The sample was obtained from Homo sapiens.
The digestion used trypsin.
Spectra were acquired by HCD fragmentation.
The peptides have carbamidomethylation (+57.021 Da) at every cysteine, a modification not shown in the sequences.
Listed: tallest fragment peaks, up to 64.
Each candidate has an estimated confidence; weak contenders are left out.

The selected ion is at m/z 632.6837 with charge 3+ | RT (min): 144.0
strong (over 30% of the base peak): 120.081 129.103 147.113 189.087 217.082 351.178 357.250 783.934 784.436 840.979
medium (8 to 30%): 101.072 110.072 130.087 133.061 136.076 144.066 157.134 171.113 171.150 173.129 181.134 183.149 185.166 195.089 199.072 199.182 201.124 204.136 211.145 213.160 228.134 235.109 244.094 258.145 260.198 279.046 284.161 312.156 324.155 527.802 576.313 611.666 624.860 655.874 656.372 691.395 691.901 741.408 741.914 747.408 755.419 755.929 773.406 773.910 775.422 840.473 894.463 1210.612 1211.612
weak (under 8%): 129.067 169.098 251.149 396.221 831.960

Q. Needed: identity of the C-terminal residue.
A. That is lysine (K).

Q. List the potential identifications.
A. DTLGQAQQRVAELEPLK (fairly high)

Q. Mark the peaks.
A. 101.072 = Q immonium, 129.103 = y1-H2O, 130.087 = y1-NH3, 147.113 = y1, 189.087 = a2, 199.072 = b2-H2O, 217.082 = b2, 260.198 = y2, 312.156 = b3-H2O, 357.250 = y3, 655.874 = y11²⁺, 656.372 = y11²⁺+i, 691.395 = y12²⁺, 691.901 = y12²⁺+i, 755.419 = y13²⁺, 775.422 = y14-NH3²⁺, 783.934 = y14²⁺, 784.436 = y14²⁺+i, 831.960 = y15-NH3²⁺, 840.473 = y15²⁺, 840.979 = y15²⁺+i